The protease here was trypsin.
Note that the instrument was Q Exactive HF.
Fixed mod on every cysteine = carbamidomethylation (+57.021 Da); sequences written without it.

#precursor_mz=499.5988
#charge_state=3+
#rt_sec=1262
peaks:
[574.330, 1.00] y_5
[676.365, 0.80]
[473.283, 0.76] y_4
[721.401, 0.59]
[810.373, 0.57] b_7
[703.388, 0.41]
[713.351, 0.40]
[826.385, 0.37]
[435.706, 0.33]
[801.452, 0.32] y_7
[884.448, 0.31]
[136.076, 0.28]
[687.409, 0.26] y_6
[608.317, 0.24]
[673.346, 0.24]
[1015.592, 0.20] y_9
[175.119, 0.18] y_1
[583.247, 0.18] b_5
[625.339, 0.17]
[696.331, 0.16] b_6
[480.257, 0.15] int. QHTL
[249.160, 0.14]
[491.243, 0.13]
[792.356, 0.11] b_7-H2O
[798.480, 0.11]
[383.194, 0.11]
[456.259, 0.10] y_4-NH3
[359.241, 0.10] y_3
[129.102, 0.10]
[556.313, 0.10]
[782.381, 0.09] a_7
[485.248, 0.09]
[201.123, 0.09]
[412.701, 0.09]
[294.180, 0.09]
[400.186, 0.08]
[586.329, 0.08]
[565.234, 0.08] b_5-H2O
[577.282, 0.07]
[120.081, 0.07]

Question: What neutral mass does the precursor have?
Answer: A neutral mass of 1495.775 Da follows from (m/z − 1.00728) × 3.

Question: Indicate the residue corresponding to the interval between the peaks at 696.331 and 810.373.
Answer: Difference 114.042, in line with asparagine (N) (residue mass 114.043).

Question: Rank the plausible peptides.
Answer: SEQHTLNLTNLAR
Conf.: 0.99

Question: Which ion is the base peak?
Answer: mz=574.330; ion=y_5; description=the last 5 residues (TNLAR), charge 1+

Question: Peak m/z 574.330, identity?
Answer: m/z 574.330 corresponds to y_5, i.e. the last 5 residues (TNLAR), charge 1+.

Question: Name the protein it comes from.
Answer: Aspartate/glutamate/uridylate kinase domain-containing protein (PPAR00522_LOCUS15397, A0A7S0VA30, Polytomella parva), residues 42 to 54.